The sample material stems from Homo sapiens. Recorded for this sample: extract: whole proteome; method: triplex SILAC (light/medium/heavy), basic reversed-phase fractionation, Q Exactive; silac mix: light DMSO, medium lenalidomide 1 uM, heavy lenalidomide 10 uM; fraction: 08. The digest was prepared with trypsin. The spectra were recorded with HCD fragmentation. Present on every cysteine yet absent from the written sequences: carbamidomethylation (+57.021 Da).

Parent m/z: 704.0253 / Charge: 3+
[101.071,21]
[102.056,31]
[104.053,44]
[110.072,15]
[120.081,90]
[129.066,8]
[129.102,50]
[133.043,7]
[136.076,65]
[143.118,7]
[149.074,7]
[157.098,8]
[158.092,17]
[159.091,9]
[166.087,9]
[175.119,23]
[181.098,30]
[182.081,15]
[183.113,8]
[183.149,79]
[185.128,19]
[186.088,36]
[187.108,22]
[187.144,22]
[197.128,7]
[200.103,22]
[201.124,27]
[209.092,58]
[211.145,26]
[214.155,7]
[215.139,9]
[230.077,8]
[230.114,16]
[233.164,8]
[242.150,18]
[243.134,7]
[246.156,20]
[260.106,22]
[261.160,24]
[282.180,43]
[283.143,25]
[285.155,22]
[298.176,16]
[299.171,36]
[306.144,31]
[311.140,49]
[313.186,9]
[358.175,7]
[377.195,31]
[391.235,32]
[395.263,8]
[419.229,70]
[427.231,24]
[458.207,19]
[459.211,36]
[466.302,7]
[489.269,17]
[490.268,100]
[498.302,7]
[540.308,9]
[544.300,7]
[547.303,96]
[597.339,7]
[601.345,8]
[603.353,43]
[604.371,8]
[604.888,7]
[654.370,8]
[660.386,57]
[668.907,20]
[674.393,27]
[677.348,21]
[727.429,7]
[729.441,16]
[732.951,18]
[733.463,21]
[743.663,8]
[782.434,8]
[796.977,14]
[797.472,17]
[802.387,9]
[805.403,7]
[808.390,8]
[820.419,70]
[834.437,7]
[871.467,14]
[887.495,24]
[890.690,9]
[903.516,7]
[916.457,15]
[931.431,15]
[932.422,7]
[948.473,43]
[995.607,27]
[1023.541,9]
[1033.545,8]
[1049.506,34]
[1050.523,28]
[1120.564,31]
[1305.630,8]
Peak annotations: 101.071: immonium Q, 104.053: immonium M, 133.043: immonium C(cam), 158.092: y1-NH3, 175.119: y1, 181.098: a2, 209.092: b2, 246.156: y2, 260.106: int. AMG, 282.180: int. PLA, 306.144: b3, 377.195: y3, 391.235: a4, 395.263: int. PLAL, 419.229: b4, 466.302: int. PLALA, 490.268: b5, 547.303: y5, 597.339: int. PLALAM, 603.353: b6, 660.386: y6, 674.393: b7, 802.387: y15-NH3++, 820.419: y7, 931.431: y8-NH3, 948.473: y8, 1049.506: y9, 1120.564: y10, 1305.630: y12
Peptide: [Gln->pyro-Glu]-QPPLALAMGQATQCLGLMAR [0.99]
Modified residues: cyclisation to pyroglutamate on the N-terminus | Precursor error: +0.4 ppm | Share of listed intensity explained: 43% | Bonds covered: 16 of 19 | Source protein: Ran-binding protein 9 (RANBP9, Q96S59) | Position in protein: 694-713 | Protein's organism: Homo sapiens